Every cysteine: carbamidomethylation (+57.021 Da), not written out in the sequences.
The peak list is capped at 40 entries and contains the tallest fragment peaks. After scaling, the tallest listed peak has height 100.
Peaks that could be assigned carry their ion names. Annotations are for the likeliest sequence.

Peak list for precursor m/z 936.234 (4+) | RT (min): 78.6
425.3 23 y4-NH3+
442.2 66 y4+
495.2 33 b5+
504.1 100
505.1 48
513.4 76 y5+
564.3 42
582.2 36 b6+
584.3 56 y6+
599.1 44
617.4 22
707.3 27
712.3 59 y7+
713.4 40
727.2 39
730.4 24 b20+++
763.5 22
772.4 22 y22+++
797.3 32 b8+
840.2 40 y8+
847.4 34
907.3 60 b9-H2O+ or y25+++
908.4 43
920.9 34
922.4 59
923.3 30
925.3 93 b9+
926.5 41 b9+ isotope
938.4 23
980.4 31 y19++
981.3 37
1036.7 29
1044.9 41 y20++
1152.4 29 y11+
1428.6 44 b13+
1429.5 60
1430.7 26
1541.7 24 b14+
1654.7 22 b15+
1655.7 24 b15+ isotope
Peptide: [Gln->pyro-Glu]-QSKPASSQQPYQDLLQTPAHTTAQSKPQQAAPVAR, probability 99%
PTMs: cyclisation to pyroglutamate on the N-terminus | Molecular formula: C161H257N49O54 | Monoisotopic mass: 3740.8870 Da | Explained intensity: 54% | Backbone bonds with an ion: 15 of 34 | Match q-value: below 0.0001 | Protein: Cell division protein FtsN (ftsN, P29131) | Residues: 197-231 | Observed mass: 3740.907 Da | Order not shown by the fragments: Q1-A5, S7-Q8, P10-D13, T17-H20, T21-Q24, S25-P27, P32-R35

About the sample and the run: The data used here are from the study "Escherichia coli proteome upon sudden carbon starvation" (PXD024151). organism=Escherichia coli. The sample: material: cells. Digestion: trypsin. Instrument = LTQ Orbitrap Elite; fragmentation = CID. Fragment masses are of low resolution, good to about 0.5 m/z.